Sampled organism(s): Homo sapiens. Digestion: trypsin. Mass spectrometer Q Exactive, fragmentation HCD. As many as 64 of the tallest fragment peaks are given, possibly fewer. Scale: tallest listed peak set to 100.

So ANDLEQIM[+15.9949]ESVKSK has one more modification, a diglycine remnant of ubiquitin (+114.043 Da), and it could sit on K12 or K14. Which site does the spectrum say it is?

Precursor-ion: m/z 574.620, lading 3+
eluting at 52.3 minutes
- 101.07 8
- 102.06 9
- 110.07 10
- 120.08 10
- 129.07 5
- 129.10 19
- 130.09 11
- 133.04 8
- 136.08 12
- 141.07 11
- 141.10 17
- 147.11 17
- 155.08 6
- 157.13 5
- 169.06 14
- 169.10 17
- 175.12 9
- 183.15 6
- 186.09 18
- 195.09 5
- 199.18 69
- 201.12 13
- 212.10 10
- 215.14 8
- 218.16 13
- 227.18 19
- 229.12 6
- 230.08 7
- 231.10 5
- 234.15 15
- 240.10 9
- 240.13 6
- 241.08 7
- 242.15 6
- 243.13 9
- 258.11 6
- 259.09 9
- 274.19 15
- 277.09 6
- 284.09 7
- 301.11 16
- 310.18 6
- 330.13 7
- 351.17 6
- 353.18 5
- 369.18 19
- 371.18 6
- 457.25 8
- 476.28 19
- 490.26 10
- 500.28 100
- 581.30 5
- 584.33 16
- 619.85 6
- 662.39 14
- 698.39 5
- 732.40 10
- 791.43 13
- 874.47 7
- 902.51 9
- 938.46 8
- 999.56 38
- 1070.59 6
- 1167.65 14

y_1 at 147.11 and y_2 at 234.15 can be matched with the modification on K12, but not with it on K14. The residue carrying it is K12: ANDLEQIM[+15.9949]ESVK[+114.0429]SK.

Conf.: 99%
Fragment assignments: 101.07: Q immonium; 102.06: E immonium; 129.10: y_1-H2O; 130.09: y_1-NH3; 147.11: y_1; 169.06: b_2-NH3; 186.09: b_2; 234.15: y_2; 284.09: b_3-NH3; 301.11: b_3; 476.28: y_3; 581.30: y_9-H2O(2+); 662.39: y_5; 791.43: y_6; 874.47: y_7-CH4SO; 938.46: y_7